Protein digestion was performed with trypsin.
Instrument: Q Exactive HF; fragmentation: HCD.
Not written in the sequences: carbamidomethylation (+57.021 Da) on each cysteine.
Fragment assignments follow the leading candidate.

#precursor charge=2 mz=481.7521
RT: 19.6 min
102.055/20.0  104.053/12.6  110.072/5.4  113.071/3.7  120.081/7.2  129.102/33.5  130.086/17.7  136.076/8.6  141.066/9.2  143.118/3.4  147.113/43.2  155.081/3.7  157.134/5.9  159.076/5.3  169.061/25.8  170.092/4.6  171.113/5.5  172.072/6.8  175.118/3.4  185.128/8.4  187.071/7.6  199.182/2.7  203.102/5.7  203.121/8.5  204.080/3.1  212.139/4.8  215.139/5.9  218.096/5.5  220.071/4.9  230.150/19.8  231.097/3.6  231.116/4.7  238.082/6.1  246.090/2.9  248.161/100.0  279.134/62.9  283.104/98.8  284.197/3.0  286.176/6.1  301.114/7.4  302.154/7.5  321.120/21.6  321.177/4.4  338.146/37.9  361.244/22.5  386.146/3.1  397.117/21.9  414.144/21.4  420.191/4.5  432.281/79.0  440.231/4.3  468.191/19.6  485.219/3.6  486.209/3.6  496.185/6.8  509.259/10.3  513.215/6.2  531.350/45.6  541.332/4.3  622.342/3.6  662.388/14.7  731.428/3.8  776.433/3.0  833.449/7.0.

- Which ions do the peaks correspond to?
  102.055 a1 | 104.053 imm(M) | 129.102 y1-H2O | 130.086 y1-NH3 | 143.118 int VA-CO | 147.113 y1 | 157.134 int AI-CO | 159.076 a2 | 169.061 b2-H2O | 171.113 int VA | 172.072 int GN | 185.128 int AI | 187.071 b2 | 203.121 int MV-CO | 215.139 int IT | 218.096 int NM-CO | 230.150 y2-H2O | 231.116 int MV | 246.090 int NM | 248.161 y2 | 283.104 b3-H2O | 284.197 int VAI | 286.176 int AIT | 301.114 b3 | 302.154 int MVA | 361.244 y3 | 414.144 b4-H2O | 432.281 y4 | 513.215 b5-H2O | 531.350 y5 | 662.388 y6 | 776.433 y7 | 833.449 y8

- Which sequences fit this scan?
  EGNMVAITK, 99%

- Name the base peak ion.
  That's y2 at m/z 248.161, in other words the last 2 residues (TK), charge 1+.

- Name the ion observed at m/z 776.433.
  The ion y7 accounts for m/z 776.433: the last 7 residues (NMVAITK), charge 1+.

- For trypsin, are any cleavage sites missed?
  No.

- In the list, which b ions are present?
  b2 and b3.